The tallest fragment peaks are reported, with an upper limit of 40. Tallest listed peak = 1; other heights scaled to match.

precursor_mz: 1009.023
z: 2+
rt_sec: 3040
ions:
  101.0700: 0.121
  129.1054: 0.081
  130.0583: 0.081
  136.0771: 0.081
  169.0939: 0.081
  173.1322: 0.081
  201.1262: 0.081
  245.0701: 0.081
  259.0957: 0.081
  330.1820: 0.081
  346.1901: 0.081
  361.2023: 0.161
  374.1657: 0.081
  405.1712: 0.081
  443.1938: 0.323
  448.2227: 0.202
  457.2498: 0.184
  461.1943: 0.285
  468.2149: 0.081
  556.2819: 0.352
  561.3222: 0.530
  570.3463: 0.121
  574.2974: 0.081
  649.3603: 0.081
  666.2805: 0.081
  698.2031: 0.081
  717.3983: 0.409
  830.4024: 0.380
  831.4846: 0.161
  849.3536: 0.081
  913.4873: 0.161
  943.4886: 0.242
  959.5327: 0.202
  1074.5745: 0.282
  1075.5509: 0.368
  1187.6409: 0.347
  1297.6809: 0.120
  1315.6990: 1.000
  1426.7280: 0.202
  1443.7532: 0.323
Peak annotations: {"1315.6990": "y11", "561.3222": "y4", "717.3983": "y6", "830.4024": "b7", "556.2819": "b5-H2O", "1187.6409": "y10", "443.1938": "b4-H2O", "1443.7532": "y12", "461.1943": "b4", "1074.5745": "y9", "943.4886": "b8", "448.2227": "y3", "959.5327": "y8", "1426.7280": "y12-NH3", "361.2023": "y2", "101.0700": "imm. Q", "1297.6809": "y11-H2O", "136.0771": "imm. Y", "374.1657": "b3", "574.2974": "b5", "649.3603": "y11-H2O++"}
Possible peptides:
#1 (-17.03)-QYVSLQQLDELGVLSWR (confidence 0.99)
Modified residues: cyclisation to pyroglutamate on the N-terminus
Molecular formula: C92H141N23O28
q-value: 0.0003
Protein: Acireductone dioxygenase (E5676_scaffold434G00770, A0A5D3D309)
Position in protein: 38-54
Measured neutral mass: 2016.031 Da

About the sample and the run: The sample analysed here came from Cucumis melo var. momordica. Conditions of this sample: material: phloem sap extracellular vesicles. Cleavage enzyme: trypsin. Measured on TripleTOF 5600.